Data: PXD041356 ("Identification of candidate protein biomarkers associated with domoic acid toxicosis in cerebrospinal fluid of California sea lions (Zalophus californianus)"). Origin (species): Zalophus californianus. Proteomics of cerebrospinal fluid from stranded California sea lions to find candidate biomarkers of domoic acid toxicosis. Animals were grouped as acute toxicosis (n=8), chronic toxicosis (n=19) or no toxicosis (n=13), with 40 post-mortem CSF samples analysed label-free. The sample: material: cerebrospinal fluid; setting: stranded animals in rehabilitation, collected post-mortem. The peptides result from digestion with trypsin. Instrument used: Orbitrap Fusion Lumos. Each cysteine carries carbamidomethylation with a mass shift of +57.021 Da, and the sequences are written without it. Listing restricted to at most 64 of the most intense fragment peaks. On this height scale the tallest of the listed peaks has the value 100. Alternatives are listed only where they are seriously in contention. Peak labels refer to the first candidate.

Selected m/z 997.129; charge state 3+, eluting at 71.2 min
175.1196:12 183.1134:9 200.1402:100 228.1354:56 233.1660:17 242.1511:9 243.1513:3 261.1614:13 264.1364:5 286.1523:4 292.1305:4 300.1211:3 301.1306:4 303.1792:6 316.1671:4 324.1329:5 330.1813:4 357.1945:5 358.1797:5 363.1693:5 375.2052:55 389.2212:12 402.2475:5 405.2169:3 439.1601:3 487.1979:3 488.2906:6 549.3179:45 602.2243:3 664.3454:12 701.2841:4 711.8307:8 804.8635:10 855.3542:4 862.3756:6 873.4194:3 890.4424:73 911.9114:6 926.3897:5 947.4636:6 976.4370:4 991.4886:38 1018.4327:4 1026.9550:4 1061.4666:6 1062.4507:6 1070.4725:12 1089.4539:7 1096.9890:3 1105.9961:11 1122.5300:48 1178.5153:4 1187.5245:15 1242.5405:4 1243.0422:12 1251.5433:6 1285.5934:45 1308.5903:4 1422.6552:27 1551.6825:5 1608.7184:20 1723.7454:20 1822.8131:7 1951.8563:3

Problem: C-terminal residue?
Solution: The residue is arginine (R).

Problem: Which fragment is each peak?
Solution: 175.12 is y1 +R, 303.18 is y2 +Q, 402.25 is y3 +V, 549.32 is y4 +F, 664.35 is y5 +D, 890.44 is y7 +PE, 991.49 is y8 +T, 1122.53 is y9 +M, 1285.59 is y10 +Y, 1422.66 is y11 +H, 711.83 is y11++, 1608.72 is y13 +GE, 804.86 is y13++, 1723.75 is y14 +D, 862.38 is y14++, 1822.81 is y15 +V, 911.91 is y15++, 1951.86 is y16 +E, 976.44 is y16++, 1026.96 is y17++ +T, 1070.47 is y18++ +S, 1106.00 is y19++ +A, 1187.52 is y20++ +Y, 1251.54 is y21++ +Q, 228.14 is b2 +NI, 375.21 is b3 +F, 488.29 is b4 +L, 286.15 is y2-NH3, 873.42 is y7-NH3, 1061.47 is y18-H2O++, 1096.99 is y19-H2O++, 1178.52 is y20-H2O++, 1242.54 is y21-H2O++, 1243.04 is y21-NH3++, 357.19 is b3-H2O, 358.18 is b3-NH3, 200.14 is a2, 233.17 is internal-IF-CO, 242.15 is internal-LQ, 261.16 is internal-IF, 264.14 is internal-QY-CO, 292.13 is internal-QY, 301.13 is internal-HY, 324.13 is internal-GEH, 363.17 is internal-QYA, 389.22 is internal-FLQ, 405.22 is internal-LQY, 439.16 is internal-DGEH, 487.20 is internal-GEHY

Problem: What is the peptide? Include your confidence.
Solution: NIFLQYASTEVDGEHYMTPEDFVQR
Certainty: high

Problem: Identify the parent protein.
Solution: Calcium-binding mitochondrial carrier protein Aralar1 isoform X1 (SLC25A12, A0A6J2CN88), residues 20 to 44.

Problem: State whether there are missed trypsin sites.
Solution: There are none.

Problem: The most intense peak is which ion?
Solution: m/z 200.1402 is labelled a2, which refers to the first 2 residues (NI), charge 1+, minus CO.

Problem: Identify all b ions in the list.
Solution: b2, b3 and b4.